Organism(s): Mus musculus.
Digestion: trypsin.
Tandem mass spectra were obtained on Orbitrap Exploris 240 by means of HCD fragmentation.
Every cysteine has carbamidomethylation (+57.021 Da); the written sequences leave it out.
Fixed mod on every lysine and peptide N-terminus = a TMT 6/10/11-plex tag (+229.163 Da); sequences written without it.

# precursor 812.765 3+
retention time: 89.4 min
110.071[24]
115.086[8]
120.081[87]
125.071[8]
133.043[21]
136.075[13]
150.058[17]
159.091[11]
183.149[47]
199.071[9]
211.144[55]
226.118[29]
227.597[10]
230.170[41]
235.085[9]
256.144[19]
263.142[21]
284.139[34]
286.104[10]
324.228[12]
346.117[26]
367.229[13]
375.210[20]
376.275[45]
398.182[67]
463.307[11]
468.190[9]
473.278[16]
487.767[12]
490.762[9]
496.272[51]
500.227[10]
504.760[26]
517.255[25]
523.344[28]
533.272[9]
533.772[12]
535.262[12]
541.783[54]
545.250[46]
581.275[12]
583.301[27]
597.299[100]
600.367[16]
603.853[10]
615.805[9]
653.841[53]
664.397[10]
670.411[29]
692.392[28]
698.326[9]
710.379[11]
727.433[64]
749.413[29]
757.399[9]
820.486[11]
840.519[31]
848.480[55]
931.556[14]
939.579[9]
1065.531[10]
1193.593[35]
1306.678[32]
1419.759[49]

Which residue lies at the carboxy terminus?
Methionine, written M.

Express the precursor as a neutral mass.
Computed: 2435.273 Da. Method: (m/z − 1.00728) × 3.

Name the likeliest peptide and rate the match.
  HEPVGVCGQIIPWNFPLLM (prob. 0.99)

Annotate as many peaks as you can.
110.071 imm(H), 120.081 imm(F), 133.043 imm(C(cam)), 150.058 y1, 159.091 imm(W), 183.149 IP-CO internal, 211.144 IP internal, 230.170 cleaved tag, 256.144 PW-CO internal, 263.142 y2, 284.139 PW internal, 324.228 IIP internal, 346.117 CGQ internal, 367.229 b1, 375.210 b5++, 398.182 PWN internal, 473.278 y4, 496.272 b2, 504.760 b7++, 533.272 b8++, 533.772 b8++ M+1, 545.250 PWNF internal, 597.299 b9++, 653.841 b10++, 664.397 a4, 692.392 b4, 710.379 b11++, 749.413 b5, 820.486 a6, 848.480 b6, 1065.531 b8, 1193.593 b9, 1306.678 b10, 1419.759 b11

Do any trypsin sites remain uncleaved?
The peptide contains none.

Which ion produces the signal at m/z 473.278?
The ion at m/z 473.278 is y4, corresponding to the last 4 residues (PLLM), charge 1+.

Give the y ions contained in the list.
y1, y2 and y4.

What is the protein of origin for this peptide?
Aldehyde dehydrogenase, mitochondrial (Aldh2, P47738), residues 175 to 193.